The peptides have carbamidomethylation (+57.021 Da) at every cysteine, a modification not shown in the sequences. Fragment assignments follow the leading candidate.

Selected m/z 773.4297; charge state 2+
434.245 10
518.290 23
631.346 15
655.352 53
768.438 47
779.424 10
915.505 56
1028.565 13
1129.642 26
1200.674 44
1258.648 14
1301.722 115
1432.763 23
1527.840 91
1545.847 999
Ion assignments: 518.290 -> y4, 655.352 -> y5 +H, 768.438 -> y6 +L, 915.505 -> y7 +F, 1129.642 -> y8 +K(hib), 1200.674 -> y9 +A, 1301.722 -> y10 +T, 1432.763 -> y11 +M, 631.346 -> b5, 1028.565 -> b8 +FLH, 1258.648 -> b10 +TE, 1545.847 -> p
Proposed sequence: LMTAK(hib)FLHTEIR (confidence 90%)
Formula: C70H116N18O19S; Bonds covered: 9 of 11; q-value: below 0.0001; Source protein: Presequence protease, mitochondrial (Pitrm1, Q8K411); Protein positions: 888-899; Organism: Mus musculus; Observed mass: 1544.845 Da; Residues whose order the peaks leave open: T9-E10, I11-R12

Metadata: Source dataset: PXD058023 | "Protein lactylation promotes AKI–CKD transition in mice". Organism(s): Mus musculus. Experimental condition: material: kidney. Proteolysis: trypsin. Tandem mass spectra were obtained on timsTOF Pro. Fragment peaks have been charge-reduced to 1+ wherever their charge could be determined.